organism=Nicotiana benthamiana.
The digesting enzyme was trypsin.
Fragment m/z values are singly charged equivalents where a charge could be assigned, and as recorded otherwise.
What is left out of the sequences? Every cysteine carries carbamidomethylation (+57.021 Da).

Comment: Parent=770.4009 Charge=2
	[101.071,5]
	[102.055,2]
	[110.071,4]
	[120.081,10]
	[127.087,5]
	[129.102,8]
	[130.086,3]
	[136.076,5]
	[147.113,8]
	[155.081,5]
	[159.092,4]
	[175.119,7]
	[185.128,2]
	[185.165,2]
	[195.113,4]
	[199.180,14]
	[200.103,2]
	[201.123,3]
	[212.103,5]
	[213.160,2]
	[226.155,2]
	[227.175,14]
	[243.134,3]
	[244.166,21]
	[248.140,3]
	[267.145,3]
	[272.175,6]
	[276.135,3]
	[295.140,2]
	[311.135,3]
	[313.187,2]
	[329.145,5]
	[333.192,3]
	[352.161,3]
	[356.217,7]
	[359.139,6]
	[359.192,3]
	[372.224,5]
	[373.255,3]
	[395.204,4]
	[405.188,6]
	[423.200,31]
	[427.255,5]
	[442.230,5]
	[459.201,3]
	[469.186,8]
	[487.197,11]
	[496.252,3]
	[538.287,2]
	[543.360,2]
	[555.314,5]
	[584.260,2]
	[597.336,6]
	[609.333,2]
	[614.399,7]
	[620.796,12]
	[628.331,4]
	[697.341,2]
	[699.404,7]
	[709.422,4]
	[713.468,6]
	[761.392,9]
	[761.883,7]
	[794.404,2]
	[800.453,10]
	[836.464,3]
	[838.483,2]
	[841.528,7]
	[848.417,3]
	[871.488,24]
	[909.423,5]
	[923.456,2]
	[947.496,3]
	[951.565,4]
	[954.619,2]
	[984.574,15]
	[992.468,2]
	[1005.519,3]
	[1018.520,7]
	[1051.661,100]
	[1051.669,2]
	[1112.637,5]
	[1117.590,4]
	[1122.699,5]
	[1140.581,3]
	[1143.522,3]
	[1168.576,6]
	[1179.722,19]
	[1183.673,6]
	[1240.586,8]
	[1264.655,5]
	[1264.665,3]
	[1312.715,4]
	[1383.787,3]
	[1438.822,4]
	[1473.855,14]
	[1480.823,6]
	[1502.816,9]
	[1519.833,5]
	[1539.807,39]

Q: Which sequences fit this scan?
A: QFFVAVEKEEWK (prob. 90%)

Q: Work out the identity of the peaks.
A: 147.113: y1+, 333.192: y2+, 848.417: y6+, 1018.520: y8+, 1117.590: y9+, 1264.655: y10+, 276.135: b2+, 423.200: b3+, 697.341: b11++, 129.102: y1-H2O+, 130.086: y1-NH3+, 405.188: b3-H2O+, 101.071: a1+, 248.140: a2+, 395.204: a3+, 761.392: precursor-H2O++, 761.883: precursor-NH3++, 102.055: immonium E, 120.081: immonium F, 159.092: immonium W

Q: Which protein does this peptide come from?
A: RNA helicase (LOC104214871, A0A1U7VDB3, Nicotiana sylvestris), residues 251 to 262 (shared; other genes: 1).

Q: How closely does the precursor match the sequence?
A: Calculated m/z 770.3957 implies an error of +6.7 ppm.

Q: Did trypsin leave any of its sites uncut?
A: No cut occurred after K8, so the count is 1.